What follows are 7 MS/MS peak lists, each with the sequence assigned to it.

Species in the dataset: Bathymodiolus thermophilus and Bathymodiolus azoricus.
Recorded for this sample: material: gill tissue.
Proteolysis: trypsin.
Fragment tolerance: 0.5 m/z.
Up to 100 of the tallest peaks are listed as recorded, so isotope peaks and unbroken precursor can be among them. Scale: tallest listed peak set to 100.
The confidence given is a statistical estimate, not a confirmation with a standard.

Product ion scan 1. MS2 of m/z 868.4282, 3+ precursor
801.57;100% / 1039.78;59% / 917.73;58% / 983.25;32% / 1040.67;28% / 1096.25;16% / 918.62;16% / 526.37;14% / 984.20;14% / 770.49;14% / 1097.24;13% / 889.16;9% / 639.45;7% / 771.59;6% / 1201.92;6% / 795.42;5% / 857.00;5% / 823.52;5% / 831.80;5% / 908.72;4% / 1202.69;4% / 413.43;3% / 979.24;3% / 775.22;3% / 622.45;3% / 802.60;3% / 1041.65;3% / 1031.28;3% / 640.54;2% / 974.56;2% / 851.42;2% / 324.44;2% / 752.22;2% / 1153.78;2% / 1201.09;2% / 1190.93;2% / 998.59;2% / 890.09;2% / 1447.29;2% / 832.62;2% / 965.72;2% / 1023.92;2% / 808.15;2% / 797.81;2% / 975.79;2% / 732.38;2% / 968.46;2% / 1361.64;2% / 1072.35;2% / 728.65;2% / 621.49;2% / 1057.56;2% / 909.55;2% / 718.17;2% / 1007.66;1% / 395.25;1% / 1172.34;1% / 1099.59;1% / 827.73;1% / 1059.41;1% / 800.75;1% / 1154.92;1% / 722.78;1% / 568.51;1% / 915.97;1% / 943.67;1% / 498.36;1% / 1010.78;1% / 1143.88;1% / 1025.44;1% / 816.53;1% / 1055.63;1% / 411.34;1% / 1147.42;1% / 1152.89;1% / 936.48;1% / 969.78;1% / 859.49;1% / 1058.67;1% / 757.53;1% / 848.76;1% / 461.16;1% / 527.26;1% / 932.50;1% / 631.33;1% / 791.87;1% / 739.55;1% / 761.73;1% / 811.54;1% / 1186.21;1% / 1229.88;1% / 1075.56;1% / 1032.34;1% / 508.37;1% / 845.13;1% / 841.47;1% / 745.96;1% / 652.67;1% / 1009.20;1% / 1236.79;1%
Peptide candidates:
  SDPLILMGDLNTDYYDKIQFNK (99%)
Ion assignments: 413.43 [b_4]; 526.37 [b_5]; 527.26 [b_5 M+1]; 639.45 [b_6]; 640.54 [b_6 M+1]; 770.49 [b_7]; 771.59 [b_7 M+1]; 801.57 [y_20+++]; 831.80 [y_13++]; 889.16 [y_14++]; 908.72 [y_15-H2O++]; 917.73 [y_15++]; 983.25 [y_16++]; 1039.78 [y_17++]; 1096.25 [y_18++]

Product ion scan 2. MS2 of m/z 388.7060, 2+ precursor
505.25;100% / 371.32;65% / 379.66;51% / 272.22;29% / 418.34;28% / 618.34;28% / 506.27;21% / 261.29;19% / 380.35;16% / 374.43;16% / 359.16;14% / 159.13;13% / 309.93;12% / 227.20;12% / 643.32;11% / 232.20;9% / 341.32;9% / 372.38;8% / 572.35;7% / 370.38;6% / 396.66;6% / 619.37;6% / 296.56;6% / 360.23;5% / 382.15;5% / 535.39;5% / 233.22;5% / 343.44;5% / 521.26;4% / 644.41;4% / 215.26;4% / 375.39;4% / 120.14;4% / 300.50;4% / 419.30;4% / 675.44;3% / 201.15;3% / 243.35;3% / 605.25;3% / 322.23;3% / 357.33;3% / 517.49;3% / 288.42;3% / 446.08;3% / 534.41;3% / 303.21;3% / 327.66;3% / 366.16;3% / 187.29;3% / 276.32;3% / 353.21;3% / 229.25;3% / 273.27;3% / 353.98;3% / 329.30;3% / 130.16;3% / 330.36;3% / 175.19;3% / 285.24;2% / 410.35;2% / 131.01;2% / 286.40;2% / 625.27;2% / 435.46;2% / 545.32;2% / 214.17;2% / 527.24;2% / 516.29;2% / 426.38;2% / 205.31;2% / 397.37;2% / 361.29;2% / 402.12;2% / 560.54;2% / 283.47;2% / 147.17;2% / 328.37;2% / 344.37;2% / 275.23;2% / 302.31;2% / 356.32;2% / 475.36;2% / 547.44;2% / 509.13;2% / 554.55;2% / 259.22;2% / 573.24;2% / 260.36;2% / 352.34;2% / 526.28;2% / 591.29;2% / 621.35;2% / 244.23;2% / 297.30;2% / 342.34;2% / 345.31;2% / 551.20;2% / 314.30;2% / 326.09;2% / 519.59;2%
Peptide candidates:
  TGLSWGR (99%)
Ion assignments: 175.19 [y_1]; 214.17 [y_2-H2O]; 232.20 [y_2]; 272.22 [b_3]; 309.93 [y_5++]; 341.32 [b_4-H2O]; 359.16 [b_4]; 379.66 [precursor-H2O++]; 418.34 [y_3]; 419.30 [y_3 M+1]; 505.25 [y_4]; 506.27 [y_4 M+1]; 545.32 [b_5]; 618.34 [y_5]; 619.37 [y_5 M+1]; 675.44 [y_6]

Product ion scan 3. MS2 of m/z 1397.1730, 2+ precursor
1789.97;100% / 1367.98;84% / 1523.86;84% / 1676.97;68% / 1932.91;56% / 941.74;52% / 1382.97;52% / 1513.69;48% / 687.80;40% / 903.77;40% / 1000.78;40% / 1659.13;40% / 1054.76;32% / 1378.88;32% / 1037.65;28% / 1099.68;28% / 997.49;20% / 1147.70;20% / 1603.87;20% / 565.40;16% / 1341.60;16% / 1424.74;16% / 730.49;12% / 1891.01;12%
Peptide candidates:
  VEANTEASTTIYTAATDDNTVTYTLK (90%)
Ion assignments: 903.77 [b_9]; 1037.65 [y_9-NH3]; 1054.76 [y_9]; 1099.68 [b_11-H2O]; 1341.60 [y_12]; 1424.74 [a_14]; 1513.69 [y_14]; 1523.86 [b_15]; 1676.97 [y_15]; 1789.97 [y_16]; 1891.01 [y_17]

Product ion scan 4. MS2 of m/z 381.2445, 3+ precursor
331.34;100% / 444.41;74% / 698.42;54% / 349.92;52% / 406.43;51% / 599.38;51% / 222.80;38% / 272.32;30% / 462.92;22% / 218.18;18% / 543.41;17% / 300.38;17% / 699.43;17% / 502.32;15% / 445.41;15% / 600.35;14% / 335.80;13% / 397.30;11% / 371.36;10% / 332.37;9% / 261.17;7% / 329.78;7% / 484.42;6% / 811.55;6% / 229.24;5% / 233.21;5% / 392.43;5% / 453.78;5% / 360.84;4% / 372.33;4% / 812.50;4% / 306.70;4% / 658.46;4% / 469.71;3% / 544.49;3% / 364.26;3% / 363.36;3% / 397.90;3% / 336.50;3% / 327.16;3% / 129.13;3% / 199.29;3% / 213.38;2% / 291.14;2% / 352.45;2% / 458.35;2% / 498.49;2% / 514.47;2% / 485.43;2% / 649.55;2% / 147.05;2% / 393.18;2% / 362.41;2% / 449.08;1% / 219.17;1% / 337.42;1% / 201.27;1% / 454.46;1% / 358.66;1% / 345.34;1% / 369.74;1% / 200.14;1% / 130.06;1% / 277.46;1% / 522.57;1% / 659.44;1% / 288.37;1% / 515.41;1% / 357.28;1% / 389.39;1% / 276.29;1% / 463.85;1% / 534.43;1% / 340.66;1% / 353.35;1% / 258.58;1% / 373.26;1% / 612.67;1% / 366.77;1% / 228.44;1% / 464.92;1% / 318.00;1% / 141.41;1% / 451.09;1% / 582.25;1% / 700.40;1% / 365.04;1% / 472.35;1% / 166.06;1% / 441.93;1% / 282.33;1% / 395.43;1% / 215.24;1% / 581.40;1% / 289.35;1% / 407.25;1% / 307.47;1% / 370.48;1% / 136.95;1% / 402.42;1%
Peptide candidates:
  KIELDVLIAK (99%)
Ion assignments: 129.13 [y_1-H2O]; 218.18 [y_2]; 222.80 [y_4++]; 272.32 [y_5++]; 300.38 [b_5++]; 329.78 [y_6++]; 331.34 [y_3]; 349.92 [b_6++]; 371.36 [b_3]; 397.30 [b_7-H2O++]; 406.43 [b_7++]; 444.41 [y_4]; 445.41 [y_4 M+1]; 462.92 [b_8++]; 484.42 [b_4]; 485.43 [b_4 M+1]; 543.41 [y_5]; 544.49 [y_5 M+1]; 599.38 [b_5]; 600.35 [b_5 M+1]; 658.46 [y_6]; 659.44 [y_6 M+1]; 698.42 [b_6]; 699.43 [b_6 M+1]; 811.55 [b_7]; 812.50 [b_7 M+1]

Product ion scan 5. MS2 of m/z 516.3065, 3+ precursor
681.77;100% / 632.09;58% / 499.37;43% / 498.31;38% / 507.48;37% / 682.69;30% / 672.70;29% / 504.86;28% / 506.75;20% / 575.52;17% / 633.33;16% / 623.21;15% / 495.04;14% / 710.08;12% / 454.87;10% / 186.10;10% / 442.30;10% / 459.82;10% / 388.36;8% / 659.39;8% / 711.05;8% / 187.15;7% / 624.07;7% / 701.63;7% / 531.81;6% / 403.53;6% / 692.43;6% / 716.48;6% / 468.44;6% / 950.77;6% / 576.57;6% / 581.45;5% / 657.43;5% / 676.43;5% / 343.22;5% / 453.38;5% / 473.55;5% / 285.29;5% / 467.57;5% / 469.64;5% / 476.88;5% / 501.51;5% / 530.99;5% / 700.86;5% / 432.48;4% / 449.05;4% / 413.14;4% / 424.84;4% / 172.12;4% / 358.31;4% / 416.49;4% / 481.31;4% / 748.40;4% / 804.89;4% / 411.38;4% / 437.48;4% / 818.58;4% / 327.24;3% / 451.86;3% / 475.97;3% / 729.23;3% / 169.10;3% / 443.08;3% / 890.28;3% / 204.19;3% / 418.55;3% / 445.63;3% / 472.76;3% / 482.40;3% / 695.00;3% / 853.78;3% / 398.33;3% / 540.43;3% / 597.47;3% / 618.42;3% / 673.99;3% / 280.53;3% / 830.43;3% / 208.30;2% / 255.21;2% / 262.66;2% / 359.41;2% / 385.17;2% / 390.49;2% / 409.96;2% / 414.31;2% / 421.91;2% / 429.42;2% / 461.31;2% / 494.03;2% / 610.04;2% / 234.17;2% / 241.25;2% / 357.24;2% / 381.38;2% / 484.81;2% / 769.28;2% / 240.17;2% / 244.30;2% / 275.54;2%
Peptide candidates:
  GQVLAKPGSIKPHSK (99%)
Ion assignments: 186.10 [b_2]; 234.17 [y_2]; 398.33 [b_4]; 454.87 [y_13+++]; 575.52 [y_11++]; 597.47 [b_6]; 623.21 [y_12-H2O++ or y_12-NH3++]; 632.09 [y_12++]; 672.70 [y_13-H2O++]; 681.77 [y_13++]

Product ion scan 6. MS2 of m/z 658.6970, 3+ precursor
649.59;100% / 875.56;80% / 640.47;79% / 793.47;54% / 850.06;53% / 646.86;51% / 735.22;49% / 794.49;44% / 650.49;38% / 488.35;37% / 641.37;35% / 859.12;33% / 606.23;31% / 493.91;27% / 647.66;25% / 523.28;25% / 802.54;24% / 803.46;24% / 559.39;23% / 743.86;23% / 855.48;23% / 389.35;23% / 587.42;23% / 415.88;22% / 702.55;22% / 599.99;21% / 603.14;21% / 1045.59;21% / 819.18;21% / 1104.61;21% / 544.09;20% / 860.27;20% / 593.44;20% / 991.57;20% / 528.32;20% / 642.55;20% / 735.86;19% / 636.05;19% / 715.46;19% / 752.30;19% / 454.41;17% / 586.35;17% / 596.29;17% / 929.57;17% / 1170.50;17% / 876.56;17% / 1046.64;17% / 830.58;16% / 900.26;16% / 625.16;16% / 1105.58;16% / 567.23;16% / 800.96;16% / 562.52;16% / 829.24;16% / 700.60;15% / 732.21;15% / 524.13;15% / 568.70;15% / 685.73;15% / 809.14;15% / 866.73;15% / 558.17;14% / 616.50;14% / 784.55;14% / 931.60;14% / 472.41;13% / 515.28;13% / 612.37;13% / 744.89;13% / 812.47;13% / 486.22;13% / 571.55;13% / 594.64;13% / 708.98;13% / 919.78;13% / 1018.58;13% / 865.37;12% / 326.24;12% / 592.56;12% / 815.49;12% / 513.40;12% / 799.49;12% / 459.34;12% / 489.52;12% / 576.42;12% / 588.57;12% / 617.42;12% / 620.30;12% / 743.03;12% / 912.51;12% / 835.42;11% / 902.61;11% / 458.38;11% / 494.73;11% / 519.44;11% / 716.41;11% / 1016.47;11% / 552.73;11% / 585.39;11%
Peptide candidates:
  SAVTLSGTIVGGENTVVIEK (99%)
Ion assignments: 389.35 [y_3]; 472.41 [b_5]; 488.35 [y_4]; 489.52 [y_4 M+1]; 493.91 [b_11++]; 559.39 [b_6]; 587.42 [y_5]; 588.57 [y_5 M+1]; 735.22 [b_16-H2O++]; 784.55 [y_7-H2O or b_17-H2O++]; 793.47 [b_17++]; 802.54 [y_7]; 812.47 [b_9-H2O]; 830.58 [b_9]; 850.06 [b_18++]; 859.12 [y_17++]; 929.57 [b_10]; 931.60 [y_8]; 1045.59 [y_10]; 1046.64 [y_10 M+1]

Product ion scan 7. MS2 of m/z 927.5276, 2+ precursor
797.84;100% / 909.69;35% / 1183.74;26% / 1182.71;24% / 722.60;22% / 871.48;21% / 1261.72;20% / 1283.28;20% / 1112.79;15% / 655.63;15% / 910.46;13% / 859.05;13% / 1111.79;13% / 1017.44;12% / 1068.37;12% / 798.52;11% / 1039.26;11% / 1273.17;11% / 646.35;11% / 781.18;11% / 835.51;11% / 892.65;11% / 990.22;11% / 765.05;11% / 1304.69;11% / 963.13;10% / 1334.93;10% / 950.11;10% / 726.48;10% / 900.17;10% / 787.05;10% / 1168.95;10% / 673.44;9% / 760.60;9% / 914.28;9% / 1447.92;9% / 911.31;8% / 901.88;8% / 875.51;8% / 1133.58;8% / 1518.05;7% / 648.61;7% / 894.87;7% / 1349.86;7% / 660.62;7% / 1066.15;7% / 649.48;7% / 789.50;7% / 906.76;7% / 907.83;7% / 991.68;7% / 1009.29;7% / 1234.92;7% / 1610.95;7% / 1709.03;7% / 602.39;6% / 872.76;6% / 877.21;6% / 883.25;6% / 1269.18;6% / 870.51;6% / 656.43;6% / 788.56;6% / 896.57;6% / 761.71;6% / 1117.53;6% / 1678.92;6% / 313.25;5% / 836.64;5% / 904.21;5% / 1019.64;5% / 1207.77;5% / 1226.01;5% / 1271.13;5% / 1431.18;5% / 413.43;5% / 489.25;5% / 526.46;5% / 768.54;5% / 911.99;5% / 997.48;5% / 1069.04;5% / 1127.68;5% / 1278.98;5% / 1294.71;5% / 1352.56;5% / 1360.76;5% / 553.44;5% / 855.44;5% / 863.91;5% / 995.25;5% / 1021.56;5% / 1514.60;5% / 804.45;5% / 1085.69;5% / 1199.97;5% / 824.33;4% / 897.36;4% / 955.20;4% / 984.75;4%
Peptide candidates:
  LFPTNVAYLLTDFLVK (90%)
Ion assignments: 722.60 [y_6]; 726.48 [b_7-NH3]; 797.84 [y_14++]; 835.51 [y_7]; 836.64 [y_7 M+1]; 991.68 [a_9]; 1019.64 [b_9]; 1111.79 [y_9]; 1182.71 [y_10]